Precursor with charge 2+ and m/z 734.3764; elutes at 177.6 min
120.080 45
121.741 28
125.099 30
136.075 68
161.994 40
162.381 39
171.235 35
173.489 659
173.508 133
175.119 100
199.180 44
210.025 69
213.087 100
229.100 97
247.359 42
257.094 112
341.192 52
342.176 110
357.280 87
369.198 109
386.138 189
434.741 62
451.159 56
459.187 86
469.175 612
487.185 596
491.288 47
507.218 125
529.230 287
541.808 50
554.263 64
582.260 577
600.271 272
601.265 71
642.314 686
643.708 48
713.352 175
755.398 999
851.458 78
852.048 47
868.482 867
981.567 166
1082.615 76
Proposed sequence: C[+39.9949]LETLLILC[+57.0215]GHR
ID confidence: 75%
Other possibilities: n/a
Observed mass: 1466.738 Da
Fragment matches: [(175.119, "y1"), (369.198, "y3"), (529.230, "y4"), (642.314, "y5"), (755.398, "y6"), (868.482, "y7"), (434.741, "y7 2+"), (981.567, "y8"), (491.288, "y8 2+"), (1082.615, "y9"), (541.808, "y9 2+"), (257.094, "b2"), (386.138, "b3"), (487.185, "b4"), (600.271, "b5"), (713.352, "b6"), (851.458, "y7-NH3"), (469.175, "b4-H2O"), (582.260, "b5-H2O"), (229.100, "a2"), (459.187, "a4")]

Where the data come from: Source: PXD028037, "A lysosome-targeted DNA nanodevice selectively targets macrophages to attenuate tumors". Source species: Mus musculus. The peptides come from proteins digested with trypsin. Note that the data were acquired on Orbitrap Fusion Lumos with HCD fragmentation.